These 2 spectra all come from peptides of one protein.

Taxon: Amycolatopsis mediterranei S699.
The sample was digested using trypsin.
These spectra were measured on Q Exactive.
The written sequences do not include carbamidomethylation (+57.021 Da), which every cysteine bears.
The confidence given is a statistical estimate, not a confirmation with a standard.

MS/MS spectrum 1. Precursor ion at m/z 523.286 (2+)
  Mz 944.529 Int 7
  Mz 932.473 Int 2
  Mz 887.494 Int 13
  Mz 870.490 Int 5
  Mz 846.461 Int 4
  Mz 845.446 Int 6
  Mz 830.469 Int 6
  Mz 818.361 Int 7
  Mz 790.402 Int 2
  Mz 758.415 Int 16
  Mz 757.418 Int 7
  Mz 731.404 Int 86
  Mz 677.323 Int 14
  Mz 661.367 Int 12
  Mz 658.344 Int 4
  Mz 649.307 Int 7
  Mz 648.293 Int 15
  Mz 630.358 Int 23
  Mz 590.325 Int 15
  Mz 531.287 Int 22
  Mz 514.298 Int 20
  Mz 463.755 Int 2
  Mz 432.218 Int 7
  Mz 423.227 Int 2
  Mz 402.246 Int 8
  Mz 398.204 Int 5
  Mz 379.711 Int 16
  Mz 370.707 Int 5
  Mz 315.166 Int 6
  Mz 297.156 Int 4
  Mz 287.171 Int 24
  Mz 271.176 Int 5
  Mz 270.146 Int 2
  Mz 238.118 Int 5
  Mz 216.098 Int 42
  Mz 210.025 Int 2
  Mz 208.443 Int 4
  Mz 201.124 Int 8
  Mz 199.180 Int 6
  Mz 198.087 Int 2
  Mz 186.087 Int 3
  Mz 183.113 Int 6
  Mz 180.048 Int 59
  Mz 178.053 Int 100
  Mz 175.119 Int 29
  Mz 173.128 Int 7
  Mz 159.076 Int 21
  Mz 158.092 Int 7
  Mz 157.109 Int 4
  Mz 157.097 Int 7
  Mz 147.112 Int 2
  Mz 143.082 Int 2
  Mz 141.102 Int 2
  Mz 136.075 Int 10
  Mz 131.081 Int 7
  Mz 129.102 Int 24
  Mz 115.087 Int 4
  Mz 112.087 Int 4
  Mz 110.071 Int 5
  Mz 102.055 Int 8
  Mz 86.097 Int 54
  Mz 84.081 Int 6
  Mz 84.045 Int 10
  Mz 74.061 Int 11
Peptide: TGGVTVENLR
Conf.: 0.99
Other possibilities: none
Fragment annotation: y1 = 175.12, y3 = 402.25, y4 = 531.29, y5 = 630.36, y6 = 731.40, y7 = 830.47, y8 = 887.49, b2 = 159.08, b3 = 216.10, b4 = 315.17, y1-H2O = 157.11, y1-NH3 = 158.09, y2-NH3 = 271.18, y9-H2O^2 = 463.76, b3-H2O = 198.09, b4-H2O = 297.16, b5-H2O = 398.20, a1 = 74.06, a2 = 131.08, a4 = 287.17, GV-CO internal = 129.10, GV internal = 157.10, immonium E-H2O = 84.05, immonium L/I = 86.10, immonium E = 102.06, immonium R-NH3 = 112.09
Probably co-isolated: LSSPATLNSR [z=2] - b2 = 201.12, y5 = 590.33, y6 = 661.37, y7 = 758.42, y8 = 845.45, y9 = 932.47

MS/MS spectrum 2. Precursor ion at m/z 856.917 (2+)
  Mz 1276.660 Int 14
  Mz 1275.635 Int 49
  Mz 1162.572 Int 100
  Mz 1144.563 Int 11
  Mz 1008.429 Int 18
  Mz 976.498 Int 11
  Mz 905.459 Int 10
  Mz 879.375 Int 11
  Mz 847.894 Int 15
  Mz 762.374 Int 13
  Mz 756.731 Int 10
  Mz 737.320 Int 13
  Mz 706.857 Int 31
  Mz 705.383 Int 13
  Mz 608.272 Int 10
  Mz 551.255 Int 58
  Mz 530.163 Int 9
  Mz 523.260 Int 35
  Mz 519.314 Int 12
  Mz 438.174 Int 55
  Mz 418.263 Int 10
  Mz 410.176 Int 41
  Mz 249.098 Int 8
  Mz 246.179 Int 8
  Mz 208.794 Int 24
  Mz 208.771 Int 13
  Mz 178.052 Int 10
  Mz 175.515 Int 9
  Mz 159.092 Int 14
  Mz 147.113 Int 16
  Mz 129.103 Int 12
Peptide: GDQHLGEAAEWTATVK
Conf.: 0.99
Other possibilities: none
Fragment annotation: y1 = 147.11, y2 = 246.18, y4 = 418.26, y5 = 519.31, y6 = 705.38, y8 = 905.46, y9 = 976.50, y11 = 1162.57, y12 = 1275.64, y13^2 = 706.86, b4 = 438.17, b5 = 551.26, b6 = 608.27, b7 = 737.32, b9 = 879.38, b10 = 1008.43, y1-H2O = 129.10, y11-H2O = 1144.56, y14-NH3^2 = 762.37, a4 = 410.18, a5 = 523.26, parent-H2O^2 = 847.89, immonium W = 159.09

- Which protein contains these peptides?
  Prealbumin-like fold domain-containing protein (RAM_41670, A0A9R0P5Q8).

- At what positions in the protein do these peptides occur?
  GDQHLGEAAEWTATVK (197-212), TGGVTVENLR (377-386).

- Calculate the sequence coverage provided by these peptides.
  Coverage = 26/486 residues = 5%.